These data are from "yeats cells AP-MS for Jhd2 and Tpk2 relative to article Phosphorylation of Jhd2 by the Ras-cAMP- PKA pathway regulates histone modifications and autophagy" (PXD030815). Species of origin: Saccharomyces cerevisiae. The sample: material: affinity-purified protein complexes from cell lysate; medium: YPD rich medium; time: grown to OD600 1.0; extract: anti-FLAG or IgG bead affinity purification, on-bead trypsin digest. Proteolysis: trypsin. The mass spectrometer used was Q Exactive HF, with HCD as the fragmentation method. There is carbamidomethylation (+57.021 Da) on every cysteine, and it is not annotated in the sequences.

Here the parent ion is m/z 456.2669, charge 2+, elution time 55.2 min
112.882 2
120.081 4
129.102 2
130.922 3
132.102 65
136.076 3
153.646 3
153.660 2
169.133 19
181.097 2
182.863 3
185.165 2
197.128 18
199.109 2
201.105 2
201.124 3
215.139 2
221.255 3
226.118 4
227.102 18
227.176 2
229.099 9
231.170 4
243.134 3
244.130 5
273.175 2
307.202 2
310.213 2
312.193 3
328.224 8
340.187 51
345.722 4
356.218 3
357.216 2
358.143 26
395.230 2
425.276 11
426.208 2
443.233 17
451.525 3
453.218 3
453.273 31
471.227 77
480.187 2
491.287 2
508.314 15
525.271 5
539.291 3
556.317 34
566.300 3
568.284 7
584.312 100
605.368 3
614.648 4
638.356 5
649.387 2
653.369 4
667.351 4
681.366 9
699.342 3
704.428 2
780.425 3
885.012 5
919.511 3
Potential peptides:
  MPELIPVL [near certain, 99%]
Elemental formula: C43H74N8O11S
Precursor mass error: -0.6 ppm
Matched intensity: 79%
Backbone bonds with an ion: 6 of 7
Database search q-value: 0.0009
Precursor neutral mass: 910.519 Da
Peptide ends: one end was not made by the enzyme
Residues whose order the peaks leave open: M1-P2
Fragment ions: y1 132.10 | internal PV-CO 169.13 | internal PV 197.13 | internal PE-CO 199.11 | a2 201.11 | internal EL-CO 215.14 | internal PE 227.10 | internal LI 227.18 | b2 229.10 | y2 231.17 | internal EL 243.13 | y3-H2O 310.21 | y3 328.22 | internal PEL 340.19 | internal ELI 356.22 | b3 358.14 | a4 443.23 | b4-H2O 453.22 | internal PELI 453.27 | b4 471.23 | a5 556.32 | b5-H2O 566.30 | b5 584.31 | internal PELIPV 649.39 | a6 653.37 | b6 681.37 | b7 780.43